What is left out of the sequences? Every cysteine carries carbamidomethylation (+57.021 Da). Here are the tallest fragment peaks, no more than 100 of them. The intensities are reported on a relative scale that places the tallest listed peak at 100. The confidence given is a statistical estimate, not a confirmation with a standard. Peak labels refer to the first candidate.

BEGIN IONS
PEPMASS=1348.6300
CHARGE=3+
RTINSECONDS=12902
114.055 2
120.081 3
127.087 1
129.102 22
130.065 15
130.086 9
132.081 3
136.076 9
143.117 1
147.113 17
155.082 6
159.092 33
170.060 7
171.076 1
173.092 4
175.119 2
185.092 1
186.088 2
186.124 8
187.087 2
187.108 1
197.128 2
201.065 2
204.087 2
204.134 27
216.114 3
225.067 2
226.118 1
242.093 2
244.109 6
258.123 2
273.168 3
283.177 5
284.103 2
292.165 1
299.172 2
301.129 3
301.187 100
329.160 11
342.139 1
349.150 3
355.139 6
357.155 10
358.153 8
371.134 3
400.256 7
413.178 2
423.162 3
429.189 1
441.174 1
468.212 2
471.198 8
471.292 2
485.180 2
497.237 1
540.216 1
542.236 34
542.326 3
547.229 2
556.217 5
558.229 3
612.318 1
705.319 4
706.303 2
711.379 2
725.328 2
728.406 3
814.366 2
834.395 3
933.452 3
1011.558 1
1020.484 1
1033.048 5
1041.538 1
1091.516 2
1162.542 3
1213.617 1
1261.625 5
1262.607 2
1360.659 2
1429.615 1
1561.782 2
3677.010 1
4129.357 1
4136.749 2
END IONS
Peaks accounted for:
  301.19 y3
  159.09 Imm-W
  204.13 y2
  129.10 y1-18
  147.11 y1
  329.16 WAA internal
  136.08 Imm-Y
  130.09 y1-17
  186.12 y2-18
  358.15 GWN internal
  400.26 y4
  155.08 PG internal
  244.11 GW internal
  283.18 y3-18
  216.11 GW-28 internal
  301.13 WN internal
  542.33 y6
  349.15 NAY internal
  728.41 y7
  471.29 y5
  197.13 VP internal
  242.09 b3-18
  258.12 WA internal
  186.09 NA internal
  711.38 y7-17
  1561.78 y15
  187.11 y2-17
  1011.56 y10
  185.09 SP internal
  429.19 AGWN internal
  292.17 YK internal
  127.09 PG-28 internal
  1213.62 y12
Proposed peptide: MAGWNAYIDNLMADGTCQDAAIVGYKDSPSVWAAVPGK selected as M+1
Certainty: 0.50
Alternatives: MAGWN(deam)AYIDNLMADGTCQDAAIVGYKDSPSVWAAVPGK 0.15; MAGWNAYIDN(deam)LMADGTCQDAAIVGYKDSPSVWAAVPGK 0.15; MAGWNAYIDNLMADGTCQ(deam)DAAIVGYKDSPSVWAAVPGK 0.10
Source protein: Profilin-1 (PFN1, P07737)
Taxon: Homo sapiens
Measured neutral mass: 4042.868 Da (M+1 peak)

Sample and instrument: The biological material was derived from Homo sapiens. Enzyme: trypsin. Fragmented using HCD.